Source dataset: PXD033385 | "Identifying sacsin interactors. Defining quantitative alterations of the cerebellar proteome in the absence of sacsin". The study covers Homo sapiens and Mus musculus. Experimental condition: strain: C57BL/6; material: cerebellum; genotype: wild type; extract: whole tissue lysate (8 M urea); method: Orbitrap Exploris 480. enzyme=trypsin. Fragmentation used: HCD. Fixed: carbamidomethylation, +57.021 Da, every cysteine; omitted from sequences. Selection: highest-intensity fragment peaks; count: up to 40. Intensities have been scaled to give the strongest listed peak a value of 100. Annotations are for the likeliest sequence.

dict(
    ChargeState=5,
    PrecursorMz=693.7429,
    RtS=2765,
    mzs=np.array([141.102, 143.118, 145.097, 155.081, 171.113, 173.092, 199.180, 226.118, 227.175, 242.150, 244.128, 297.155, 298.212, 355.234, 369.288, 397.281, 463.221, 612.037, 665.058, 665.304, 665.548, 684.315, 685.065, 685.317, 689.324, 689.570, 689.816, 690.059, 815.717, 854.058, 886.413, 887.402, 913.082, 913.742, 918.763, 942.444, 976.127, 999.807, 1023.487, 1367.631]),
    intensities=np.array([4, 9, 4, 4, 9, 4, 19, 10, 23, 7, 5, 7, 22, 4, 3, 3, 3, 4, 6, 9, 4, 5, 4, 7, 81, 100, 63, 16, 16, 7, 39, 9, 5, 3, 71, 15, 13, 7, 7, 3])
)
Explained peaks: [(463.221, "y12+++"), (815.717, "y21+++"), (854.058, "y22+++ +D"), (886.413, "y23+++ +P"), (918.763, "y24+++ +P"), (942.444, "y25+++ +A"), (976.127, "y26+++ +T"), (999.807, "y27+++ +A"), (1023.487, "y28+++ +A"), (227.175, "b2 +LL"), (298.212, "b3 +A"), (397.281, "b4 +V"), (685.317, "y12-H2O++"), (199.180, "a2"), (369.288, "a4"), (226.118, "internal AAT-H2O"), (242.150, "internal AVA"), (244.128, "internal AAT"), (355.234, "internal LAVA")]
Ranking:
1. LLAVAATAPPDAPNREEVFDERAANFENHSGR, probability 90%
Calculated monoisotopic mass: 3463.6869 Da; Intensity explained: 44%; Bond coverage: 11 of 31; Protein's organism: Mus musculus; Neutral mass: 3463.678 Da; Order taken from the database: A12-D20, E21-R32